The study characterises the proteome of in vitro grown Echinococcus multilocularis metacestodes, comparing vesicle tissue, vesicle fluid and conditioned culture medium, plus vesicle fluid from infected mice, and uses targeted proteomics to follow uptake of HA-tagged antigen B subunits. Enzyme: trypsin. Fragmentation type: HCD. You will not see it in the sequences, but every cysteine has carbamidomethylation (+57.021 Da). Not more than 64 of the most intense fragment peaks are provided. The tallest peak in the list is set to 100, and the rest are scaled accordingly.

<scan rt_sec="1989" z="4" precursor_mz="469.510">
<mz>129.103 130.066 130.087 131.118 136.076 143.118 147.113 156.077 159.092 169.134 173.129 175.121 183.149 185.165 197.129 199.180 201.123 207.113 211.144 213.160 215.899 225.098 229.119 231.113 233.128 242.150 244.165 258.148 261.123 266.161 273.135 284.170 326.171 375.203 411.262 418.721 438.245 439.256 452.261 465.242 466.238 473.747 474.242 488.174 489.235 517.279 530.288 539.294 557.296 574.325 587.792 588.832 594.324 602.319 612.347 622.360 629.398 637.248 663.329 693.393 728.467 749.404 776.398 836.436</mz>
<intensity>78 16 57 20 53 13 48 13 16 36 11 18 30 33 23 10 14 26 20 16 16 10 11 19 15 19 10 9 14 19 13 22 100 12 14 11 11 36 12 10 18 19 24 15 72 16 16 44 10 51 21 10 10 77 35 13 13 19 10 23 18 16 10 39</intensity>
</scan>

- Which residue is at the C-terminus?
  That is lysine (K).

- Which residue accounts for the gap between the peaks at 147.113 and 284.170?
  The separation is 137.057, consistent with histidine (H) at residue mass 137.059.

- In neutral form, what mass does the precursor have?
  The expression (m/z − 1.00728) × 4 evaluates to 1874.011 Da.

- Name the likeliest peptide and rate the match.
  YPLDLPVLQSHGASLHK (99%)

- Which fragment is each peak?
  y1-H2O: 129.103
y1-NH3: 130.087
imm(Y): 136.076
y1: 147.113
a2: 233.128
b2: 261.123
y2-H2O: 266.161
y2: 284.170
internal-PLD: 326.171
y7(2+): 375.203
y8(2+): 418.721
internal-PLDL: 439.256
internal-LQSH: 466.238
y9-H2O(2+): 473.747
y9-NH3(2+): 474.242
b4: 489.235
y10-H2O(2+): 530.288
y10(2+): 539.294
a5: 574.325
y11(2+): 588.832
b5: 602.319
y6: 612.347
y7: 749.404
y8: 836.436

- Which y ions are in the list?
  y1, y2, y6, y7, y8, y10 and y11.